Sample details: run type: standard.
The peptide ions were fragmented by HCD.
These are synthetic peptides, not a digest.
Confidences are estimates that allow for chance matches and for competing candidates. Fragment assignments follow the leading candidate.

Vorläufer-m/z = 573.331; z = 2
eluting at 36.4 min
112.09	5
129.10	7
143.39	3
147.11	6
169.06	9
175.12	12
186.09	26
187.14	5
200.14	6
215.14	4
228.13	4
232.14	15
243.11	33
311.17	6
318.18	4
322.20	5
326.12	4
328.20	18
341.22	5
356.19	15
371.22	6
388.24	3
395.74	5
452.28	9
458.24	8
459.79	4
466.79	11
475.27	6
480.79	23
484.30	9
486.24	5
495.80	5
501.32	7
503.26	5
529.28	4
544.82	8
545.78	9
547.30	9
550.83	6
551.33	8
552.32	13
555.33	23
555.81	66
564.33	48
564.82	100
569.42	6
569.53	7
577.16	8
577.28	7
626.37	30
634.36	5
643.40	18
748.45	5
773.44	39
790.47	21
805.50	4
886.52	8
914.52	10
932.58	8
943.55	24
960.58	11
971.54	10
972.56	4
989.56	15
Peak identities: 175.12 is y1 +R | 232.14 is y2 +G | 388.24 is y3 +R | 501.32 is y4 +L | 643.40 is y6 +AA | 322.20 is y6^2+ | 790.47 is y7 +F | 395.74 is y7^2+ | 452.28 is y8^2+ +L | 960.58 is y9 +G | 480.79 is y9^2+ | 544.82 is y10^2+ +Q | 186.09 is b2 +GQ | 243.11 is b3 +G | 356.19 is b4 +L | 503.26 is b5 +F | 914.52 is b9 | 971.54 is b10 +G | 371.22 is y3-NH3 | 484.30 is y4-NH3 | 555.33 is y5-NH3 | 626.37 is y6-NH3 | 773.44 is y7-NH3 | 886.52 is y8-NH3 | 943.55 is y9-NH3 | 169.06 is b2-NH3 | 486.24 is b5-NH3 | 328.20 is a4 | 475.27 is a5 | 564.33 is precursor-H2O^2+ | 564.82 is precursor-NH3^2+ | 318.18 is int. GLF | 112.09 is R-NH3 immonium
Interpretation: GQGLFAALRGR
Conf.: confident, 99%
Lower-ranked matches: -
Mods: none
Molecular formula: C50H84N18O13
Calculated monoisotopic mass: 1144.6465 Da
Explained intensity: 69%